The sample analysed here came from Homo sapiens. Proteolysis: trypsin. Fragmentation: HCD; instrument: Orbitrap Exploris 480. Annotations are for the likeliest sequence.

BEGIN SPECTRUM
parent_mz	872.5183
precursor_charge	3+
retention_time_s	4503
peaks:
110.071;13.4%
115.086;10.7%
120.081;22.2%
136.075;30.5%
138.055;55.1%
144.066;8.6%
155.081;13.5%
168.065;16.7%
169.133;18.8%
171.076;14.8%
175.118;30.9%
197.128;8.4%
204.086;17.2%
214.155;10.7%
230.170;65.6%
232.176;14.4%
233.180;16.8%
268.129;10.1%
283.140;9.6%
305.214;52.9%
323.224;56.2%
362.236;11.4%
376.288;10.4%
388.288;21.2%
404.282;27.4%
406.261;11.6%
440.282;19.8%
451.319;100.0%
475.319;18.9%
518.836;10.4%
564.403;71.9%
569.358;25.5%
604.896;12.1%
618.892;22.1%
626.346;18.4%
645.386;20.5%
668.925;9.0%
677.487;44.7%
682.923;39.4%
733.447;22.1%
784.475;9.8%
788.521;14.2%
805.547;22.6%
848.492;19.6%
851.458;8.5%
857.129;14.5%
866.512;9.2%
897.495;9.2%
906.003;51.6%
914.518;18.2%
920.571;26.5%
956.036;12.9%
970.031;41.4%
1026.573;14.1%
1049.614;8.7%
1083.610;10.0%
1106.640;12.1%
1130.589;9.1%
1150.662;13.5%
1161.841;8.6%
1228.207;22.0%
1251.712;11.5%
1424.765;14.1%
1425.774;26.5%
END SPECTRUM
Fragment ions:
y1 +K(tmtpro) 451.32
y2 +L 564.40
y3 +I 677.49
y4 +Q 805.55
y5 +D 920.57
y6 +E 1049.61
y7 +T 1150.66
y8 +T 1251.71
y14^2 1106.64
b1 +(tmtpro)-V 404.28
b4^2 +GK(tmtpro)E(me) 518.84
b5^2 +T 569.36
b6^2 +V 618.89
b7^2 +Q 682.92
b8^2 +T 733.45
b10^2 +TE 848.49
b11^2 +D 906.00
b12^2 +Q 970.03
b13^2 +I 1026.57
y4-17 788.52
b11-17^2 897.50
a1 376.29
prec-18^3 866.51
cleaved tag 305.21
Call: (tmtpro)-VGK(tmtpro)E(me)TVQTTEDQILK(tmtpro)
Confidence: 0.65
Could also be: -
Precursor neutral mass: 2614.533 Da